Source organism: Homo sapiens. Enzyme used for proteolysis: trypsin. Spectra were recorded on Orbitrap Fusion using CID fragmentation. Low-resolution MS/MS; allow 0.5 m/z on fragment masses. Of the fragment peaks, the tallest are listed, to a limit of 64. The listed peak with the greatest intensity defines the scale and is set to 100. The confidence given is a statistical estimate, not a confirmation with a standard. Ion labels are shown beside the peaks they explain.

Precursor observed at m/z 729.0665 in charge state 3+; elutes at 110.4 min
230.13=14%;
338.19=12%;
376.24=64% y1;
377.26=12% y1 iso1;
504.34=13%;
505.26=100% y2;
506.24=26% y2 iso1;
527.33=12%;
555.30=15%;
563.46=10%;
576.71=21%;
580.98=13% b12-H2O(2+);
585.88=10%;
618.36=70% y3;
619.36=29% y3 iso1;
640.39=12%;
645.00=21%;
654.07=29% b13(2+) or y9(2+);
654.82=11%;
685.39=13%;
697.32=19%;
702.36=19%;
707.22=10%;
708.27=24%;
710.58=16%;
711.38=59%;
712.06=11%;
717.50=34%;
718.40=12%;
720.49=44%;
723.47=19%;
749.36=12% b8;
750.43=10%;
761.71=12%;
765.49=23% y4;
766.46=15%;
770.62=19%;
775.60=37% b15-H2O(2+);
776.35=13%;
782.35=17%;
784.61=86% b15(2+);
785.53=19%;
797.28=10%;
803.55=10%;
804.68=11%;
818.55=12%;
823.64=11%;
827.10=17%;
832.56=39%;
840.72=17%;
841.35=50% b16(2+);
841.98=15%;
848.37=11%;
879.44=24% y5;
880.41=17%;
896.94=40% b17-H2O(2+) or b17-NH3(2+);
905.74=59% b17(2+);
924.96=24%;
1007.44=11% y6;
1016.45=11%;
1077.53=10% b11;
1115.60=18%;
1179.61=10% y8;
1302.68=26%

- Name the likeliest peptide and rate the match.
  {"AHVLAASVEQATQNFLEK[TMT6plex]": "firm, 99%"}

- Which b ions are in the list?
  b8, b11, b15, b16 and b17.

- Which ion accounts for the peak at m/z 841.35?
  That peak, m/z 841.35, is b16(2+): the first 16 residues (AHVLAASVEQATQNFL), charge 2+.

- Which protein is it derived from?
  Catenin alpha-2 (CTNNA2, P26232), residues 57 to 74.